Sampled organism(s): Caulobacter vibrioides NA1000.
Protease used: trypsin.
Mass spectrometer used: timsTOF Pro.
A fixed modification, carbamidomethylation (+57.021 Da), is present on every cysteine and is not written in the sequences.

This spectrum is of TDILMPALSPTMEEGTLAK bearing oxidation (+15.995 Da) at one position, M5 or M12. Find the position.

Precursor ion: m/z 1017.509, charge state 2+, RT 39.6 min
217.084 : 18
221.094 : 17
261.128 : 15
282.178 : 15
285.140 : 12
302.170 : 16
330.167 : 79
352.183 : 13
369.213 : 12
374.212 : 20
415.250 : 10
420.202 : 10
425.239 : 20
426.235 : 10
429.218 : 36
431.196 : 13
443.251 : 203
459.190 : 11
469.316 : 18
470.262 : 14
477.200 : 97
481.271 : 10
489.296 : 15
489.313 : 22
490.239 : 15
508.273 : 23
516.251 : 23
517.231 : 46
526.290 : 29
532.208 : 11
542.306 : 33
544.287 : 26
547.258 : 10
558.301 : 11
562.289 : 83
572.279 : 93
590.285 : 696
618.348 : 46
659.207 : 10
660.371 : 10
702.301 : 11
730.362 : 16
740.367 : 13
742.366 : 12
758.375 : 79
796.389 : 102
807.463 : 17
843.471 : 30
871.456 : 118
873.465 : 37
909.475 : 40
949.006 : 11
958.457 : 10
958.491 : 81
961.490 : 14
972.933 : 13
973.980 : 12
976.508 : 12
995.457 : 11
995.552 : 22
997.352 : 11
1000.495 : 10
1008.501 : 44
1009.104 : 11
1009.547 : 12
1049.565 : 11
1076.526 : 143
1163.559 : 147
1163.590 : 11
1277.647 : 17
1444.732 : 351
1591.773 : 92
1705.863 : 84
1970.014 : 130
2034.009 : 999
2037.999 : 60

With the modification at M5, the peptide reads TDILM[Oxidation]PALSPTMEEGTLAK. The evidence from y10 at 1076.526, y11 at 1163.559 and y14 at 1444.732 fits M5 and not M12.

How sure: secure
Annotation: [(217.084, "b2"), (261.128, "int. LM[Oxidation]"), (302.170, "a3"), (330.167, "b3"), (369.213, "int. PALS"), (374.212, "int. ILM[Oxidation]"), (415.250, "y4-NH3"), (425.239, "b4-H2O"), (429.218, "int. LM[Oxidation]PA"), (443.251, "b4"), (459.190, "int. PTME"), (489.296, "y5"), (490.239, "y9++"), (526.290, "b5-CH4SO"), (562.289, "a5"), (572.279, "b5-H2O"), (590.285, "b5"), (618.348, "y6"), (730.362, "y7-NH3"), (740.367, "b7-H2O"), (758.375, "b7"), (796.389, "y15++"), (807.463, "b8-CH4SO"), (871.456, "b8"), (909.475, "y17++"), (958.491, "b9"), (1008.501, "p-H2O++"), (1076.526, "y10"), (1163.559, "y11"), (1444.732, "y14"), (1591.773, "y15"), (2034.009, "p")]